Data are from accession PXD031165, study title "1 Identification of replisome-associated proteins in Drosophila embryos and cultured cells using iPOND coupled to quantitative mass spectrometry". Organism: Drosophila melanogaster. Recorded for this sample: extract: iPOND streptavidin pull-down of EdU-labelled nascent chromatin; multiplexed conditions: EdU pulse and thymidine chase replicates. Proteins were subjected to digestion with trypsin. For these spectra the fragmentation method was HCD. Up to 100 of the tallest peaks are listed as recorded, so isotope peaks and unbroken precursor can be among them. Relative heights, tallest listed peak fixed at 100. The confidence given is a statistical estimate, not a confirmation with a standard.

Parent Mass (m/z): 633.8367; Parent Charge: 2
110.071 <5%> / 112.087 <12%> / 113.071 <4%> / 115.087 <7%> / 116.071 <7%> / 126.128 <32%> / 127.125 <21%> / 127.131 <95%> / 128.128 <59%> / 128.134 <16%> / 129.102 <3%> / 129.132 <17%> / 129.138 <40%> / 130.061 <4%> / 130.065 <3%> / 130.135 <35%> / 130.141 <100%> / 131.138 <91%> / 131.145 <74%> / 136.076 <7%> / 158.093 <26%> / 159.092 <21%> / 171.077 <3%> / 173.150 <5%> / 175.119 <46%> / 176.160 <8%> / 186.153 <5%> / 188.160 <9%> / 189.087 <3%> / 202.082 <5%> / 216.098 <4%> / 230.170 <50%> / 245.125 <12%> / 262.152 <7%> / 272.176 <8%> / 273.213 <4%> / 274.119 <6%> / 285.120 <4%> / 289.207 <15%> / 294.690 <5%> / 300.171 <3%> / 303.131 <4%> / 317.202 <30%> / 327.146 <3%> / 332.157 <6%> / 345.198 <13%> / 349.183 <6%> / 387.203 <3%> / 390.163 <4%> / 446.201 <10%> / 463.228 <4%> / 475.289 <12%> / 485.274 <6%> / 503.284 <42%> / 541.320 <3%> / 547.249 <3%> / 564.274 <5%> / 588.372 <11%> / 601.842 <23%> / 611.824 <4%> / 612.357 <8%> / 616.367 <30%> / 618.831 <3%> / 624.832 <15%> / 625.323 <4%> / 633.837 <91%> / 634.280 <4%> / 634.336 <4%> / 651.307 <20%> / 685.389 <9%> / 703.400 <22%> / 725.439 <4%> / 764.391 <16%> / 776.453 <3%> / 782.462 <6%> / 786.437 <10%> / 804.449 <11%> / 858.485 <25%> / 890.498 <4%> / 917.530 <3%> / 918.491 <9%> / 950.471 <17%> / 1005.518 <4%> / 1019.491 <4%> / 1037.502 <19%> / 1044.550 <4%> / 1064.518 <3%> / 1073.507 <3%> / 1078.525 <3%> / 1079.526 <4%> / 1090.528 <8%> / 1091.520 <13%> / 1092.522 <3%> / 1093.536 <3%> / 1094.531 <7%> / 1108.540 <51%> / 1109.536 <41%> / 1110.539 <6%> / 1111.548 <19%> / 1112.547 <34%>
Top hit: (tmt)-SWISTNSSR
Posterior probability: 0.99
Could also be: n/a
Theoretical neutral mass: 1265.6567 Da | Mass error: +1.7 ppm | Intensity explained: 75% | Source protein: SD01848p (CPT2, Q8MQY1) | Protein positions: 40-48 | Species: Drosophila melanogaster | Cleavage: one end was not made by the enzyme | Residues the ladder does not order: none
Peak assignments:
imm(R-NH3) 112.087
reporter 126.128
reporter 127.125
reporter 127.131
reporter 128.128
reporter 128.134
reporter 129.132
reporter 129.138
reporter 130.135
reporter 130.141
reporter 131.138
reporter 131.145
y1-NH3 158.093
imm(W) 159.092
int ST-H2O 171.077
y1 175.119
int ST 189.087
int NS 202.082
int TN 216.098
cleaved tag 230.170
y2-NH3 245.125
y2 262.152
int WI-CO 272.176
int STN-H2O 285.120
a1 289.207
int WI 300.171
int STN 303.131
b1 317.202
y3-NH3 332.157
y3 349.183
int WIS 387.203
int STNS 390.163
y4-NH3 446.201
y4 463.228
a2 475.289
b2-H2O 485.274
b2 503.284
y5-NH3 547.249
y5 564.274
a3 588.372
b3 616.367
parent-H2O++ 624.832
parent-NH3++ 625.323
parent++ 633.837
parent++ 13C 634.336
y6 651.307
b4-H2O 685.389
b4 703.400
y7 764.391
a5 776.453
b5-H2O 786.437
b5 804.449
a6 890.498
b6 918.491
y8 950.471
b7 1005.518